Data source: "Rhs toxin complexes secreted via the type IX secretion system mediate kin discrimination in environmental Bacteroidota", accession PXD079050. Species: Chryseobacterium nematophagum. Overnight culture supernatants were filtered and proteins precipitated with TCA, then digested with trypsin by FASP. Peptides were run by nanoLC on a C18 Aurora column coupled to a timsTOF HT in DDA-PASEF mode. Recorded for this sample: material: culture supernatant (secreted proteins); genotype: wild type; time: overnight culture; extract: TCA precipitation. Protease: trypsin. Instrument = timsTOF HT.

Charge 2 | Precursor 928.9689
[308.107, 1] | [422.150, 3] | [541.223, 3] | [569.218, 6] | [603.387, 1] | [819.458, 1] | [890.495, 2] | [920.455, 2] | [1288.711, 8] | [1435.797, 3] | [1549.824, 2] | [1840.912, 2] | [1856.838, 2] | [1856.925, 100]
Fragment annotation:
603.387: y5
819.458: y7 +TD
890.495: y8 +A
1288.711: y12
1549.824: y14 +NF
308.107: b2 +C(cam)F
422.150: b3 +N
569.218: b4 +F
541.223: a4
920.455: precursor-NH3++
1856.925: precursor
Candidate peptides: {"C(cam)FNFPTSIATDKNITK": "high"}
Modified residues: carbamidomethylation on C1
Formula: C82H129N21O26S
Calculated monoisotopic mass: 1855.9138 Da
Intensity explained: 95%
Bonds covered: 6 of 15
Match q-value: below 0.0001
Taxon: Chryseobacterium nematophagum
Precursor neutral mass: 1855.923 Da